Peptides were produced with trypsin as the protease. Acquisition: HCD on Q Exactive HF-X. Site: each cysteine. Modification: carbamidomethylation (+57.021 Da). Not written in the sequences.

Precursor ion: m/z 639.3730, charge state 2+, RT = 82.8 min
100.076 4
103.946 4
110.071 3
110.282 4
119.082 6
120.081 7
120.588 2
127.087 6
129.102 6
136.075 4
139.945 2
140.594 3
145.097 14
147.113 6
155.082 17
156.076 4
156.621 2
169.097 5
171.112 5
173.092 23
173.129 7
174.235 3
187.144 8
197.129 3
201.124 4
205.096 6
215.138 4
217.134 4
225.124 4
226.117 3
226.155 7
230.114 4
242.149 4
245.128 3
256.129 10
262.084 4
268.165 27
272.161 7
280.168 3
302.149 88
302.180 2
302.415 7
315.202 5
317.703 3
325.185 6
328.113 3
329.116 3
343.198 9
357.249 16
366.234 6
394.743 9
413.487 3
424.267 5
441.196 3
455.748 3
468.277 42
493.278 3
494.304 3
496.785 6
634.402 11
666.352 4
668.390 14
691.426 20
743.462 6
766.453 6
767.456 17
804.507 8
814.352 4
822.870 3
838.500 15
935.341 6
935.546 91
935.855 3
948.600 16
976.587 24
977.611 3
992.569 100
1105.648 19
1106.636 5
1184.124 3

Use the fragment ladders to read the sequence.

For precursor m/z 639.3730 and charge 2+: neutral mass 1276.731 Da.

Starting from water plus a proton (19.018), the y series reads from the C-terminus:
y1 205.096: +186.078 = W
y2 302.149: +97.053 = P
y(n) 668.390: +366.241 = an unread stretch
y(n) 767.456: +99.066 = V
y(n) 838.500: +71.044 = A
y(n) 935.546: +97.046 = P
y(n) 992.569: +57.023 = G
y(n) 1105.648: +113.079 = L/I
Step from the last y ion to MH+: 172.09 = a gap, perhaps A + T

b series, N-terminal end first, starting from the mass of a proton (1.007):
b2 173.092: +172.085 = a gap, perhaps A + T
b4 343.198: +170.106 = a gap, perhaps A + V, or G + L/I
b(n) 766.453: +423.255 = an unread stretch
b(n) 976.587: +210.134 = a gap, perhaps L/I + P
The last b ion falls 283.14 short of MH+ minus water, which corresponds to a gap, perhaps P + W

Between the cleavages of b 766.453 and y 668.390, by the precursor mass: 156.10 = R

Reading, N- to C-terminus: <gap 172.085>LGPAVR<gap 210.134>PW (unresolved stretches are given as masses). I and L are not distinguished.

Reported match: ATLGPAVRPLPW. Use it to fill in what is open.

The gap of 172.085 is AT, calculated 172.085.
The gap of 210.134 is PL, calculated 210.137.
Its calculated mass is 1276.729 Da, and the precursor gives 1276.731.

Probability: 99%
Labelled peaks: a2 at 145.10; b2-H2O at 155.08; int(PA) at 169.10; int(LG) at 171.11; b2 at 173.09; int(TL-CO) at 187.14; int(TL-H2O) at 197.13; y1 at 205.10; int(TL) at 215.14; int(GPA) at 226.12; b3-H2O at 268.17; int(TLG) at 272.16; y2 at 302.15; a4 at 315.20; b4-H2O at 325.19; b4 at 343.20; int(PAVR) at 424.27; y8^2+ at 468.28; b6-H2O at 493.28; y9^2+ at 496.79; int(PAVRPL) at 634.40; y5 at 668.39; b8 at 766.45; y6 at 767.46; y7 at 838.50; y8 at 935.55; a10 at 948.60; b10 at 976.59; y9 at 992.57; y10 at 1105.65